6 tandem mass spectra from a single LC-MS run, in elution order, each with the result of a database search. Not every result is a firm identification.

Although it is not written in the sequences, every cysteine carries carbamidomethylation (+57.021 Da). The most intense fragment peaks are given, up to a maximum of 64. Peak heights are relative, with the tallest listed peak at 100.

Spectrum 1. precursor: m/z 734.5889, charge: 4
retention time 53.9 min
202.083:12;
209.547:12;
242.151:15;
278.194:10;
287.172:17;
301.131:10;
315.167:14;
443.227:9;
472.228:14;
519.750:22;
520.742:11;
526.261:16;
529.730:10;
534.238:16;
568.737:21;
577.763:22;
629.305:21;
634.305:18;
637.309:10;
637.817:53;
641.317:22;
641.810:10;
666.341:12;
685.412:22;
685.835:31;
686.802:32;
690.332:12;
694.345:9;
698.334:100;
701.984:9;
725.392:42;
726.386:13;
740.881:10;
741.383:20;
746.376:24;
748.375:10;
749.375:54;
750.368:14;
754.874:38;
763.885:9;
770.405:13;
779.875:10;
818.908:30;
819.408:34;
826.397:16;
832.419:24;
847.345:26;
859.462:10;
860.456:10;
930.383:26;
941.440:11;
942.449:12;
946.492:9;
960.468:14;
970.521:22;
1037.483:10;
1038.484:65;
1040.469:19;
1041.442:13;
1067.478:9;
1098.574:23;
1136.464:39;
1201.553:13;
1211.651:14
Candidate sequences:
- AGIPQHHPPM[Oxidation]AQNLQYPDDS[Phospho]DDEK[Label:2H(4)]K[Label:2H(4)] (90%)
Formula: C121H176[2H]8N35O46PS
Intensity explained: 35%
Stretches of unproven order: A1-I3, P4-H7, P8-Q12, P17-K25
Matched peaks: 1136.464 [y9]; 568.737 [y9^2]; 242.151 [b3]; 741.383 [b7]; 641.317 [b12^2]; 698.334 [b13^2]; 754.874 [b14^2]; 818.908 [b15^2]; 941.440 [y8-H3PO4]; 1038.484 [y9-H3PO4]; 519.750 [y9-H3PO4^2]; 1201.553 [y10-H3PO4]; 694.345 [PQHHPP internal]; 819.408 [b15^2 isotope]; 942.449 [y8-H3PO4 isotope]

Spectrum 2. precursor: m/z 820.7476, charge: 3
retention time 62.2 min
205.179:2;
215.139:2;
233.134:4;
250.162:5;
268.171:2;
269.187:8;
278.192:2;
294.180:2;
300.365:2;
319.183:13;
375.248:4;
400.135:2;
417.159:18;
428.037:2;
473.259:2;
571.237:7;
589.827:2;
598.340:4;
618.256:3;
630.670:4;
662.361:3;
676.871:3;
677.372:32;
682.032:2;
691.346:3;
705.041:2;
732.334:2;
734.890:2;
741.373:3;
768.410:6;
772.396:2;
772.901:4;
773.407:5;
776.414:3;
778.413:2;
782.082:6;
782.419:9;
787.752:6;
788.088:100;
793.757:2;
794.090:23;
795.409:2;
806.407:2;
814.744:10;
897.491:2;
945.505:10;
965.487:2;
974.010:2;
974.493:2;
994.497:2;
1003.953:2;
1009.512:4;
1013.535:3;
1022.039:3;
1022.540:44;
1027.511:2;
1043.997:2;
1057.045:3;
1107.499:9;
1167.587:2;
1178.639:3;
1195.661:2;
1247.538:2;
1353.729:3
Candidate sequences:
- SR[Label:13C(6)]S[Phospho]PGPPQVDGTPTMSLER[Label:13C(6)]PPR[Label:13C(6)] (99%)
Formula: C81[13C]18H165N32O36PS
Intensity explained: 74%
Stretches of unproven order: S1-R2, P6-V9, G11-T12, P13-T14, M15-E18, P21-R22
Matched peaks: 278.192 [y2]; 375.248 [y3]; 269.187 [y4^2]; 1195.661 [y10]; 598.340 [y10^2]; 1353.729 [y12]; 677.372 [y12^2]; 734.890 [y13^2]; 945.505 [y17^2]; 974.010 [y18^2]; 1022.540 [y19^2]; 682.032 [y19^3]; 250.162 [b2]; 417.159 [b3]; 571.237 [b5]; 1107.499 [b10]; 732.334 [b14^2]; 1178.639 [y10-NH3]; 589.827 [y10-NH3^2]; 965.487 [y18-NH3^2]; 1013.535 [y19-H2O^2]; 1057.045 [y20-H3PO4^2]; 233.134 [b2-NH3]; 319.183 [b3-H3PO4]; 400.135 [b3-NH3]; 473.259 [b5-H3PO4]; 795.409 [b8-H3PO4]; 1009.512 [b10-H3PO4]; 1167.587 [b12-H3PO4]; 1247.538 [b12-H2O]; 994.497 [b19-H3PO4^2]; 788.088 [precursor-H3PO4^3]; 814.744 [precursor-H2O^3]

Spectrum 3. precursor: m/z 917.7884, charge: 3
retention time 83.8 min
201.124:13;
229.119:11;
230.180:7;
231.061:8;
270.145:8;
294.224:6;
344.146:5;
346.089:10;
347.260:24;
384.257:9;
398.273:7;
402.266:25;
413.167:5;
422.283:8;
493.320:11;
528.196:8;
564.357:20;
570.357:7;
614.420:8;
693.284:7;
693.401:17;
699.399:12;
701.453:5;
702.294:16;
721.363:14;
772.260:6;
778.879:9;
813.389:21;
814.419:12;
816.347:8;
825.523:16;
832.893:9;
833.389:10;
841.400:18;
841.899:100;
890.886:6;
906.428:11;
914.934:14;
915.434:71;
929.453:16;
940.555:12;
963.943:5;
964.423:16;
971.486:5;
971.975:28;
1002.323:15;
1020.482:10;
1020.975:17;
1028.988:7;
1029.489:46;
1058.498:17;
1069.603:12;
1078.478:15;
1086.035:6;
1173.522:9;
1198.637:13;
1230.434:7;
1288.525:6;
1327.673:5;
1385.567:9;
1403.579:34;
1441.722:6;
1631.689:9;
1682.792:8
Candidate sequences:
- K[Label:2H(4)]PPAPPS[Phospho]PVQSQS[Phospho]PSTNWSPAVPVK[Label:2H(4)] (20%)
- K[Label:2H(4)]PPAPPSPVQSQS[Phospho]PS[Phospho]TNWSPAVPVK[Label:2H(4)] (5%)
Matched peaks, assuming the first: 347.260 [y3]; 614.420 [y6]; 701.453 [y7]; 841.400 [y23^3]; 230.180 [b2]; 398.273 [b4]; 1020.482 [b19-H3PO4^2]; 1020.975 [b19-H3PO4^2 isotope]

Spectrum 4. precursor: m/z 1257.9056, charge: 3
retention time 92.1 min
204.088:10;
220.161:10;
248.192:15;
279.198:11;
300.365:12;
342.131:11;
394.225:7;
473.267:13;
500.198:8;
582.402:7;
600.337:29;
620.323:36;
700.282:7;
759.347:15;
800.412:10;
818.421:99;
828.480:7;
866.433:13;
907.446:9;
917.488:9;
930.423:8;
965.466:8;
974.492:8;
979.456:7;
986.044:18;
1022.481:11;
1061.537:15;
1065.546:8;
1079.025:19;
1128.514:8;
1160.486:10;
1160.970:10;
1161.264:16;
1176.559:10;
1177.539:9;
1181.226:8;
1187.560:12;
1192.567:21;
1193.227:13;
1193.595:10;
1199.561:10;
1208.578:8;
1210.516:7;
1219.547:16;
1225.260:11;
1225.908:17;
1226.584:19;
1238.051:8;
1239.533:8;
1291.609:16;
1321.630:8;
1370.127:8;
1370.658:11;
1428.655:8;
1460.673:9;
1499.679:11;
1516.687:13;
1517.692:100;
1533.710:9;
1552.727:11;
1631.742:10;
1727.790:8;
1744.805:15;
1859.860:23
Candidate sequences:
- SK[Label:2H(4)]PSS[Phospho]PVVS[Phospho]EK[Label:2H(4)]EFNLDDNIPEDDSGVPTPEDAGK[Label:2H(4)] (75%)
- SK[Label:2H(4)]PS[Phospho]SPVVS[Phospho]EK[Label:2H(4)]EFNLDDNIPEDDSGVPTPEDAGK[Label:2H(4)] (20%)
Matched peaks, assuming the first: 279.198 [y3]; 394.225 [y4]; 620.323 [y6]; 818.421 [y8]; 917.488 [y9]; 974.492 [y10]; 1061.537 [y11]; 1176.559 [y12]; 1291.609 [y13]; 1517.692 [y15]; 759.347 [y15^2]; 1744.805 [y17]; 1859.860 [y18]; 930.423 [y18^2]; 1370.127 [y25^2]; 1552.727 [y28^2]; 220.161 [b2]; 866.433 [b8]; 800.412 [y8-H2O]; 1499.679 [y15-H2O]; 1727.790 [y17-NH3]; 473.267 [b5-H3PO4]; 965.466 [b17-H3PO4^2]; 1022.481 [b18-H3PO4^2]; 1079.025 [b19-H3PO4^2]; 1428.655 [b26-H3PO4^2]; 1225.260 [precursor-H3PO4^3]; 342.131 [PED internal]

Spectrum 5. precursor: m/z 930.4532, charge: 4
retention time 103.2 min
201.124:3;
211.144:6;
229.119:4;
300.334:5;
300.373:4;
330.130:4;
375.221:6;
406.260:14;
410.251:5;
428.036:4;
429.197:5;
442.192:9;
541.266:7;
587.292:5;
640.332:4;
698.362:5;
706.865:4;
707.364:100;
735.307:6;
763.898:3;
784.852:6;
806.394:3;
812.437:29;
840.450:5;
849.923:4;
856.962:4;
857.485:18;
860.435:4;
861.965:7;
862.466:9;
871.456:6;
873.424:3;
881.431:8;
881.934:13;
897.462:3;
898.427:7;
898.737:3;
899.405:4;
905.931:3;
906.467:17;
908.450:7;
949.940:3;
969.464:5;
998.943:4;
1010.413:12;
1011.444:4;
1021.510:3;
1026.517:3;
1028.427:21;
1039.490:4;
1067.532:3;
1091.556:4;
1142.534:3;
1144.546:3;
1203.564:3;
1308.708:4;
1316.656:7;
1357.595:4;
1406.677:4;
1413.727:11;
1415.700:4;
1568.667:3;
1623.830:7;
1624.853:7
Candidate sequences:
- ER[Label:13C(6)]PES[Phospho]PM[Oxidation]VPSEQVVEEAVPLPPQALTTSQDGHR[Label:13C(6)] (90%)
Formula: C142[13C]12H249N44O58PS
Intensity explained: 63%
Stretches of unproven order: E1-V8, P9-Q12, E15-A17, P22-Q23, A24-L25, T27-D30, G31-R33
Matched peaks: 375.221 [y3]; 806.394 [y7]; 1091.556 [y10]; 1316.656 [y12]; 1413.727 [y13]; 707.364 [y13^2]; 763.898 [y14^2]; 1623.830 [y15]; 812.437 [y15^2]; 861.965 [y16^2]; 1026.517 [y19^2]; 1028.427 [b8]; 735.307 [b12^2]; 1568.667 [b13]; 784.852 [b13^2]; 998.943 [b17^2]; 1406.677 [b25^2]; 698.362 [y13-H2O^2]; 1067.532 [y20-NH3^2]; 587.292 [b5-H3PO4]; 1010.413 [b8-H2O]; 849.923 [b15-H3PO4^2]; 949.940 [b17-H3PO4^2]; 1144.546 [b20-H2O^2]; 201.124 [VE-CO internal]; 211.144 [PL internal]; 229.119 [VE internal]; 330.130 [EEA internal]; 429.197 [VEEA internal]; 442.192 [PSEQ internal]; 541.266 [PSEQV internal]; 640.332 [PSEQVV internal]; 862.466 [y16^2 isotope]

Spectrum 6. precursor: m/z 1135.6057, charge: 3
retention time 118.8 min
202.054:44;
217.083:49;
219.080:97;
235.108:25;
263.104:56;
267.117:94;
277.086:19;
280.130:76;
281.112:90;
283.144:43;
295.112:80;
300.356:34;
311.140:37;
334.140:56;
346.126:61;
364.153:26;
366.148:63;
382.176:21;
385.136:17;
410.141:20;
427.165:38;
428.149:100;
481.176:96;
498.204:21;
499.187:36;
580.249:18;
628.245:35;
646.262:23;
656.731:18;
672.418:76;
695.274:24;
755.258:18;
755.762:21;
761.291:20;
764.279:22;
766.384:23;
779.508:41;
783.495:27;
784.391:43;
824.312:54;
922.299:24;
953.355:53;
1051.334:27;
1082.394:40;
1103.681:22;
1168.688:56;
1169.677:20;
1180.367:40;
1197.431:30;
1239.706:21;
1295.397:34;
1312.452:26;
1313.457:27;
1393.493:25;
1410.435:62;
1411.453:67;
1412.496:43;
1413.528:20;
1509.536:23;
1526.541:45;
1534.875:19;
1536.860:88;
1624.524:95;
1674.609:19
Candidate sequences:
- HAPTYTIPLS[Phospho]PVLSPTLPAEAPTAQVPPSLPR[Label:13C(6)] (55%)
Matched peaks: 672.418 [y6]; 1168.688 [y11]; 1239.706 [y12]; 1536.860 [y15]; 766.384 [b7-H2O]

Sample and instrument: The sample comes from Homo sapiens. The proteins underwent trypsin digestion. Mass spectrometer Q Exactive HF-X, fragmentation HCD.